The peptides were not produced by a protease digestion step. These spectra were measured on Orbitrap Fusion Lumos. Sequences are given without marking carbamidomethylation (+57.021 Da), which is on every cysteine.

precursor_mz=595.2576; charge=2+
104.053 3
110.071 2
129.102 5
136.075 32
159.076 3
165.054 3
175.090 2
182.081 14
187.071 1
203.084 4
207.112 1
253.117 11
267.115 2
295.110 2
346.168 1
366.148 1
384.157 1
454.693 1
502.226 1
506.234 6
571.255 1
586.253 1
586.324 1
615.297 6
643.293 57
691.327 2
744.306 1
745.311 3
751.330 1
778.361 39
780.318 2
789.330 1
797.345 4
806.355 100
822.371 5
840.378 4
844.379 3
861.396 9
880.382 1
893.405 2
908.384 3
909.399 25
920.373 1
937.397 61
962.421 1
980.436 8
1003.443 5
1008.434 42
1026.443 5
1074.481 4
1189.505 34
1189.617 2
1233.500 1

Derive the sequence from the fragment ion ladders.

Given a precursor m/z of 595.2576 and a charge of 2+, the neutral mass equals 1188.501 Da.

y ladder, read from the C-terminal end, beginning with water plus a proton (19.018):
y1 182.081: +163.063 = Y
y2 253.117: +71.036 = A
y3 384.157: +131.040 = M
y(n) 840.378: +456.221 = residues not identified by this step
y(n) 1003.443: +163.065 = Y
y(n) 1074.481: +71.038 = A
Step from the final y ion to the whole peptide (MH+): 115.03 = D

b series, reading in from the N-terminus, initial value a proton (1.007):
b(n) 187.071: +186.064 = tentatively W, or A + D, or E + G, order unknown
b(n) 506.234: +319.163 = tentatively R + Y, order unknown
b(n) 643.293: +137.059 = H
b(n) 806.355: +163.062 = Y
b(n) 937.397: +131.042 = M
b(n) 1008.434: +71.037 = A
The whole peptide (MH+ - H2O) lies 163.06 above the last b ion, matching Y

Across the two ladders, b 506.234 to the complement of y 840.378: 156.10 = R

The peptide DAYRHYMAY is the match, with a theoretical mass of 1188.502 Da.

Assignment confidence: very strong, 99%
Peak assignments: imm. M at 104.053; imm. H at 110.071; imm. Y at 136.075; a2 at 159.076; MA-CO internal at 175.090; y1 at 182.081; b2 at 187.071; MA internal at 203.084; y2 at 253.117; YM-CO internal at 267.115; YM internal at 295.110; y3-H2O at 366.148; y3 at 384.157; y7^2 at 502.226; b4 at 506.234; precursor-H2O^2 at 586.253; a5 at 615.297; b5 at 643.293; a6 at 778.361; b6-NH3 at 789.330; b6 at 806.355; y6 at 840.378; a7 at 909.399; b7-NH3 at 920.373; b7 at 937.397; a8 at 980.436; y7 at 1003.443; b8 at 1008.434; y8 at 1074.481; precursor at 1189.505